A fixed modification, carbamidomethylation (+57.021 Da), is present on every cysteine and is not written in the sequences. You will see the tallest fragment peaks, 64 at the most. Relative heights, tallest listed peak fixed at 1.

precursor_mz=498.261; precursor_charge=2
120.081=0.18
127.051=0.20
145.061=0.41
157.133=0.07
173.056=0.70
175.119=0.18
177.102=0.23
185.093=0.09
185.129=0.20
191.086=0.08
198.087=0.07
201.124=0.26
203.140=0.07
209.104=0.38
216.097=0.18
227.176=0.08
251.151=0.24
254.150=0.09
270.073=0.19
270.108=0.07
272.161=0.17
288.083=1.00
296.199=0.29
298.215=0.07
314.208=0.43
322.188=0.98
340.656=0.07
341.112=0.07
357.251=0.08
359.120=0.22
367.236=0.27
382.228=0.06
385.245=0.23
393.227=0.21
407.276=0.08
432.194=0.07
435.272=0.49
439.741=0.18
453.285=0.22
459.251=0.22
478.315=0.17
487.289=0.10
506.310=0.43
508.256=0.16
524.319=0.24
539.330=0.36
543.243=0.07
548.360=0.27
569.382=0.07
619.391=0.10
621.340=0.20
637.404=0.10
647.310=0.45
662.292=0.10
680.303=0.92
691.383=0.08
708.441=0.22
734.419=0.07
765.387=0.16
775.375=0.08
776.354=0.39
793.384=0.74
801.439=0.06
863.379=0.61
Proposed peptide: DGDALAHLLA
Est. probability: 0.99
Mods: none
Monoisotopic mass: 994.5084 Da
Intensity explained: 49%
Bond coverage: 7 of 9
Protein match: Fatty acid synthase (LOC113498344, A0A7E5W0P0)
Species: Trichoplusia ni
Termini: one end was not made by the enzyme
Stretches of unproven order: D1-G2, L9-A10
Fragment assignments: 145.061 = a2+; 173.056 = b2+; 185.129 = y2-H2O+; 203.140 = y2+; 270.073 = b3-H2O+; 288.083 = b3+; 298.215 = y3-H2O+; 322.188 = internal LAH; 340.656 = b7++; 341.112 = b4-H2O+; 359.120 = b4+; 393.227 = internal ALAH; 435.272 = y4-H2O+; 453.285 = y4+; 524.319 = y5+; 543.243 = b6+; 637.404 = y6+; 662.292 = b7-H2O+; 680.303 = b7+; 708.441 = y7+; 765.387 = a8+; 775.375 = b8-H2O+; 793.384 = b8+

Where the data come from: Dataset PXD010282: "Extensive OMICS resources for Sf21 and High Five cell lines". The study's record names Spodoptera frugiperda and Trichoplusia ni. Sample conditions: strain: High Five; material: cells; extract: tryptic peptides, high pH reversed-phase prefractionated; method: MaxQuant Andromeda peak list, HCD FTMS. Enzymatic digestion was performed using trypsin. The peak lists were processed by MaxQuant, which moves fragments of known charge to their 1+ m/z.